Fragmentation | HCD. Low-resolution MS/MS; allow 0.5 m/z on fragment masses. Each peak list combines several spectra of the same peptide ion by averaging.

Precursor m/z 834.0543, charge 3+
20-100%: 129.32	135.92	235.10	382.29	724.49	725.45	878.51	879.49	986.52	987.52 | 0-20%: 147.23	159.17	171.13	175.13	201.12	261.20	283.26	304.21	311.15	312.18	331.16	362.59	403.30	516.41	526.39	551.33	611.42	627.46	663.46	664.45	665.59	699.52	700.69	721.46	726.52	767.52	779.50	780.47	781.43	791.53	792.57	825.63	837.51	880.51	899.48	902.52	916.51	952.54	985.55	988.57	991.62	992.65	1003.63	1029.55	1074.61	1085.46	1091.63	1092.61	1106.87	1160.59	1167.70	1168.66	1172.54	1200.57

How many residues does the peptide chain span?
Its length is 21 residues.

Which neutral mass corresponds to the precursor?
First m/z − 1.00728, then × 3: 2499.141 Da.

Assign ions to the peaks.
724.49 y6
725.45 y6 iso1
235.10 b2
382.29 b3
1167.70 y10
175.13 y1
1029.55 b18-H2O++
1168.66 y10 iso1
791.53 y14++
952.54 y8
312.18 y2
627.46 y5
837.51 y7
526.39 y4
1003.63 y17++

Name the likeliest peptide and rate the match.
M[Oxidation]SFIYNM[Oxidation]EEGVTNDIPTTLHR
Estimated confidence: 99%

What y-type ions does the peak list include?
y1, y2, y4, y5, y6, y7, y8, y10, y14 and y17.

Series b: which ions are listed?
b2 and b3.

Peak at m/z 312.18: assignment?
Peak m/z 312.18 -> y2: the last 2 residues (HR), charge 1+.